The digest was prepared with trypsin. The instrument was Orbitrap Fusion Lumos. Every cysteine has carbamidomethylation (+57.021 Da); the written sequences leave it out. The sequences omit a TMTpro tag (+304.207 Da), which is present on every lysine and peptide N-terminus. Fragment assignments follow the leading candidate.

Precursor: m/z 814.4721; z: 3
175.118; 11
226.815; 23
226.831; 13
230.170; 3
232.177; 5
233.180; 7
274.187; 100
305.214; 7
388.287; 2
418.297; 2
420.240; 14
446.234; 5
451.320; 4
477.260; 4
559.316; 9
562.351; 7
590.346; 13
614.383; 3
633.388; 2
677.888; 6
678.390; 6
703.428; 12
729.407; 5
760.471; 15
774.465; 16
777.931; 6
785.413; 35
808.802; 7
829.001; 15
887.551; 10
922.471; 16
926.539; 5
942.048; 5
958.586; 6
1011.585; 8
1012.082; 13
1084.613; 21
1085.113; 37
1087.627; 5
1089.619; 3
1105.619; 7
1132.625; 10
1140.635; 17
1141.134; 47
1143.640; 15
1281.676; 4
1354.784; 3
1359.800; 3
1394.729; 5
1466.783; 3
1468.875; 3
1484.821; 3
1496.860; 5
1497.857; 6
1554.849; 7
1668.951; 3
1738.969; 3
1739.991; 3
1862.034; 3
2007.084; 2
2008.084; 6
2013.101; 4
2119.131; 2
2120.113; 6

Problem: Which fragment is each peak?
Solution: y1 (175.118); y2 (274.187); y4 (446.234); y5 (559.316); y7 (785.413); y8 (922.471); y9 (1354.784); y9++ (677.888); y11 (1554.849); y11++ (777.931); y13 (1738.969); y14++ (926.539); y16++ (1011.585); b1 (420.240); b2 (477.260); b3 (590.346); b4 (703.428); b5 (774.465); b6 (887.551); b7 (958.586); b8 (1087.627); b9++ (760.471); b10++ (829.001); b12++ (942.048); b15++ (1084.613); y10-NH3 (1466.783); a3 (562.351); precursor-NH3+++ (808.802); internal AEK (633.388); whole tag (305.214); y9++ isotope (678.390); y16++ isotope (1012.082); b15++ isotope (1085.113)

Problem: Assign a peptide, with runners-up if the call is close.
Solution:
  DGLLAIAEKHPEIGDVR, almost certain, 99%

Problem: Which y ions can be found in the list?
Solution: y1, y2, y4, y5, y7, y8, y9, y11, y13, y14 and y16.

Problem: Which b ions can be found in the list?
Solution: b1, b2, b3, b4, b5, b6, b7, b8, b9, b10, b12 and b15.

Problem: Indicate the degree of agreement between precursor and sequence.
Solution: That is an error of +0.4 ppm, since the calculated m/z is 814.4718.